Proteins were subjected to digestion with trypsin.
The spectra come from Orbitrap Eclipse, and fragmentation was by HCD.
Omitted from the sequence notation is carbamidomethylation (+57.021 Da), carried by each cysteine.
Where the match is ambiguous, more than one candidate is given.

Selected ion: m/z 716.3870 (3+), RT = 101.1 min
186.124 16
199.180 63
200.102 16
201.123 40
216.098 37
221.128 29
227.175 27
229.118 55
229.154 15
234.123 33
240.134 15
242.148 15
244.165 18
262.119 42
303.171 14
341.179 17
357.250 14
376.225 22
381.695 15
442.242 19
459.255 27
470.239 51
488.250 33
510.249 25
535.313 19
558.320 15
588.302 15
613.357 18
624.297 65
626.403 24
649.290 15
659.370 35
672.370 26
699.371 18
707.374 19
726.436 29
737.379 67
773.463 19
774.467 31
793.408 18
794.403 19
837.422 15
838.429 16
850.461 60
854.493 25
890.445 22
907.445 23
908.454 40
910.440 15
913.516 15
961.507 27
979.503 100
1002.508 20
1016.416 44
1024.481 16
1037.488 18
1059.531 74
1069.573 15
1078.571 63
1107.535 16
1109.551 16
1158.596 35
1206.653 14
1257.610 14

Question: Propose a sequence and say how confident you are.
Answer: LIKEELQSQVELLNSFEK
Certainty: 0.99
Competing matches: none close

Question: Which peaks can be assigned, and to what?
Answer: y4 (510.249) | y5 +N (624.297) | y6 +L (737.379) | y7 +L (850.461) | y8 +E (979.503) | y9 +V (1078.571) | b2 +LI (227.175) | b5 +KEE (613.357) | b6 +L (726.436) | b7 +Q (854.493) | b9 +SQ (1069.573) | a2 (199.180)